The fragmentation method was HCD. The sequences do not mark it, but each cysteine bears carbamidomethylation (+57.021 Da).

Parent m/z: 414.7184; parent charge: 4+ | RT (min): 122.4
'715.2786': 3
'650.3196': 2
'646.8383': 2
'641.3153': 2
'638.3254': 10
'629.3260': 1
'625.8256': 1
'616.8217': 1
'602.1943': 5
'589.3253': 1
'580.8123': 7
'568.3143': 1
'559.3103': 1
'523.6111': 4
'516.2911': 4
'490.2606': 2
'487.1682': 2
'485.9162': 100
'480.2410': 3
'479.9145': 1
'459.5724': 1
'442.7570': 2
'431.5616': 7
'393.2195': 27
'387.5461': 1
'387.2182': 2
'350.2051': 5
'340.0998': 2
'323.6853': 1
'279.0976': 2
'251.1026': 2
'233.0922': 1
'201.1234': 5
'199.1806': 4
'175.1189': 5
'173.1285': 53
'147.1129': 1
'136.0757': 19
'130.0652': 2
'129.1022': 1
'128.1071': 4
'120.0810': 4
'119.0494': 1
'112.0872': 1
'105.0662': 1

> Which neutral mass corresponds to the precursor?
From (m/z − 1.00728) × 4 we get 1654.844 Da.

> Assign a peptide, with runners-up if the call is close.
1. SIYDEFVRRSVER (0.99)

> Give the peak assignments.
mz,ion
112.0872,immonium R-17
120.0810,immonium F
136.0757,immonium Y
173.1285,a2
175.1189,y1
201.1234,b2
251.1026,int YD-28
279.0976,int YD
323.6853,y5^2+
350.2051,y8^3+
393.2195,y9^3+
431.5616,y10^3+
442.7570,y7-17^2+
485.9162,y11^3+
490.2606,y4
516.2911,y8-17^2+
523.6111,y12^3+
580.8123,y9-17^2+
589.3253,y9^2+
638.3254,y10-17^2+
646.8383,y10^2+

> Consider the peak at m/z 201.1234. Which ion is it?
For m/z 201.1234, the assignment is b2: the first 2 residues (SI), charge 1+.

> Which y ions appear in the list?
y1, y4, y5, y8, y9, y10, y11 and y12.